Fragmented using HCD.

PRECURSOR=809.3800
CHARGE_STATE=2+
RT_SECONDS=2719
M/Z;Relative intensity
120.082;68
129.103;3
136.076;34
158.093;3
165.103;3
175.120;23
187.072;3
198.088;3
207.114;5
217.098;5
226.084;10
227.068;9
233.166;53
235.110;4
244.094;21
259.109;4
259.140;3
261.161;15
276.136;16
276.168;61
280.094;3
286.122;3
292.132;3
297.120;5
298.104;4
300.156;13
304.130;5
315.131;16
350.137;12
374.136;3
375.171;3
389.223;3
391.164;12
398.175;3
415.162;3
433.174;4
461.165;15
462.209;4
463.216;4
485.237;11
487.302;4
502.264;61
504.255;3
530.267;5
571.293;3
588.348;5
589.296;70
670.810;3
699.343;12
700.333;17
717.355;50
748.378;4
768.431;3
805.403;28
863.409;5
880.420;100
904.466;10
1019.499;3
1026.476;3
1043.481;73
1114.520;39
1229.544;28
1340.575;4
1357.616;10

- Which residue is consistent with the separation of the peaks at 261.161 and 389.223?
  A residue mass of 128.059, that of glutamine (Q), matches the observed gap of 128.062.

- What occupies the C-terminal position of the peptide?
  R (arginine).

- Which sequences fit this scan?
  LFQDAYYQSPETR
Confidence in the match: near certain

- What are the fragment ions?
    175.120 y1
  276.168 y2
  502.264 y4
  589.296 y5
  717.355 y6
  880.420 y7
  1043.481 y8
  1114.520 y9
  1229.544 y10
  1357.616 y11
  261.161 b2
  389.223 b3
  158.093 y1-NH3
  259.140 y2-NH3
  485.237 y4-NH3
  699.343 y6-H2O
  700.333 y6-NH3
  1340.575 y11-NH3
  233.166 a2
  187.072 int. DA
  207.114 int. AY-CO
  235.110 int. AY
  244.094 int. QD
  276.136 int. FQ
  292.132 int. YQ
  315.131 int. QDA
  350.137 int. DAY
  391.164 int. FQD
  398.175 int. AYY
  120.082 F immonium
  136.076 Y immonium